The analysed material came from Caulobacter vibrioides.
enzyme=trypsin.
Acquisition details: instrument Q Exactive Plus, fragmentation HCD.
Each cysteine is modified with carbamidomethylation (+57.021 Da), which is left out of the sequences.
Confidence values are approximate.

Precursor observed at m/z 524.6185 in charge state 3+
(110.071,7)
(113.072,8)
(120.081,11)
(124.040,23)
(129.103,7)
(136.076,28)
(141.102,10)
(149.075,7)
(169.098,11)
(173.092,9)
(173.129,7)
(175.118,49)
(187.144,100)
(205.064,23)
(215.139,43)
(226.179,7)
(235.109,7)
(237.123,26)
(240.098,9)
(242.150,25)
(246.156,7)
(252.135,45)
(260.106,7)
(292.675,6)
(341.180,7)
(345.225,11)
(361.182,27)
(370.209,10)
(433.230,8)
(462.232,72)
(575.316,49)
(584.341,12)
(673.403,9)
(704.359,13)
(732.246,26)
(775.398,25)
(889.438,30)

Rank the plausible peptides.
TIIQQVNAELTGER
Estimated probability: 0.99

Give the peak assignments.
- y1, 175.118
- a2, 187.144
- b2, 215.139
- int(IQ), 242.150
- y3, 361.182
- int(IQQ), 370.209
- y4, 462.232
- y5, 575.316
- b5, 584.341
- y6, 704.359
- y7, 775.398
- y8, 889.438

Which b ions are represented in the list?
b2 and b5.

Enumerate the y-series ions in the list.
y1, y3, y4, y5, y6, y7 and y8.

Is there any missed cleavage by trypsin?
None present.